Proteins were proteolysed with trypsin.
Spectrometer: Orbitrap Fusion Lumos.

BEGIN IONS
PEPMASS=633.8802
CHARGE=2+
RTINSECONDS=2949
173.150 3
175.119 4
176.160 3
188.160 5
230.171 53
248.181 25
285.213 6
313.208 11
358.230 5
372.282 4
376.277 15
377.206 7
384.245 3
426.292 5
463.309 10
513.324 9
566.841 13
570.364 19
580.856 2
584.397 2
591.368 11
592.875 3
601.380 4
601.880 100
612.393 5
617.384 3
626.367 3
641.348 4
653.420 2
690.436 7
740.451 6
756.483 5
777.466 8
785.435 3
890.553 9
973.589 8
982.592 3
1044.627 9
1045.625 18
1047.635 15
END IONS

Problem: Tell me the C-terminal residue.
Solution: K (lysine).

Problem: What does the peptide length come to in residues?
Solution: 7 residues in total.

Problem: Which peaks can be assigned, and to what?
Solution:
376.277: y1
463.309: y2
591.368: y3
690.436: y4
777.466: y5
890.553: y6
377.206: b1
426.292: b2-CH4SO
513.324: b3-CH4SO
612.393: b4-CH4SO
740.451: b5-CH4SO
601.880: p-CH4SO 2+
230.171: whole tag

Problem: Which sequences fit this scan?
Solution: (+229.16)-M(+15.99)LSVQSK(+229.16) (confidence 0.99)

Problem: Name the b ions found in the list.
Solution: b1.

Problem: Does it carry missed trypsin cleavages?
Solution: None.

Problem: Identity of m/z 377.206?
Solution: m/z: 377.206 | Ion: b1 | Description: the first residue (M), charge 1+

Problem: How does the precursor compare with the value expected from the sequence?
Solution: theoretical_mz=633.8782; error=+3.1 ppm.